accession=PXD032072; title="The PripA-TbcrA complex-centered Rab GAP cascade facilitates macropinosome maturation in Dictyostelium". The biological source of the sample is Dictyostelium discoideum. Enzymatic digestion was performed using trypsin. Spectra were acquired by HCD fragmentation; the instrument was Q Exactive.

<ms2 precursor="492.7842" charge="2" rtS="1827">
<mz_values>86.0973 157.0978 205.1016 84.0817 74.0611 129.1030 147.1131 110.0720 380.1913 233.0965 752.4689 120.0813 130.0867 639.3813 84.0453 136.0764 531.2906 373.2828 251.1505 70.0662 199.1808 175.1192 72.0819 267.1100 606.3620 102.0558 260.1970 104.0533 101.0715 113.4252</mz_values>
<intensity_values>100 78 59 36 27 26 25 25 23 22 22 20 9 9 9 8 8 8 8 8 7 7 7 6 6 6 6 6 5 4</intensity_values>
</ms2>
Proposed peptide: TMIEHLIK (near certain)
Molecular formula: C44H77N11O12S
Explained intensity: 73%
Cleavages seen: 5 of 7
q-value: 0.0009
From protein: Dynamin-A (dymA, Q94464)
Neutral mass: 983.554 Da
Ions assigned:
147.1131 → y1
260.1970 → y2
373.2828 → y3
639.3813 → y5
752.4689 → y6
233.0965 → b2
129.1030 → y1-H2O
130.0867 → y1-NH3
74.0611 → a1
205.1016 → a2
251.1505 → int HL
267.1100 → int EH
380.1913 → int IEH
84.0453 → immonium E-H2O
84.0817 → immonium K-NH3
86.0973 → immonium L/I
102.0558 → immonium E
104.0533 → immonium M
110.0720 → immonium H